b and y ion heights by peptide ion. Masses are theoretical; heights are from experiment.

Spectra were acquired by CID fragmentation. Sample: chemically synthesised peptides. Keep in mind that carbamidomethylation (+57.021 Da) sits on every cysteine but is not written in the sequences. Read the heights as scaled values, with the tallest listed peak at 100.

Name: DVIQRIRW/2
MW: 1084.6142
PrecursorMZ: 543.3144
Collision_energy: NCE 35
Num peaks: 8
215.103 5 b2
361.198 3 y2
436.267 3 y6²⁺
441.269 16 b7²⁺
474.282 5 y3
485.801 100 y7²⁺
612.346 5 b5
725.430 6 b6

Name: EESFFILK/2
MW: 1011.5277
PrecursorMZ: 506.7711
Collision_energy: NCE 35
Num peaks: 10
147.113 4 y1
259.092 2 b2
260.197 32 y2
260.678 4 y4²⁺
373.281 41 y3
377.729 9 y6²⁺
493.193 2 b4
520.349 100 y4
667.418 12 y5
754.450 20 y6

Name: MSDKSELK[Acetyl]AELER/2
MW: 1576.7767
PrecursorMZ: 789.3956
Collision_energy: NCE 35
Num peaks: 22
304.162 3 y2
334.107 4 b3
417.246 13 y3
462.202 10 b4
546.288 20 y4
549.234 9 b5
617.325 47 y5
622.846 36 y10²⁺
678.276 14 b6
680.359 23 y11²⁺
723.875 22 y12²⁺
900.515 43 y7
961.466 21 b8
1029.557 40 y8
1032.503 11 b9
1116.589 100 y9
1161.546 11 b10
1244.684 3 y10
1274.630 5 b11
1359.711 4 y11
1403.672 8 b12
1446.743 2 y12

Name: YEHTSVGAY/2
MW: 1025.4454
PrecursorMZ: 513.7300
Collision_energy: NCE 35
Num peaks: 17
182.081 64 y1
253.118 13 y2
293.113 3 b2
310.140 13 y3
409.208 26 y4
423.193 22 b8²⁺
430.172 6 b3
432.198 5 y8²⁺
496.240 15 y5
531.220 6 b4
597.288 4 y6
618.252 7 b5
717.320 29 b6
734.347 3 y7
774.342 21 b7
845.379 100 b8
863.389 1 y8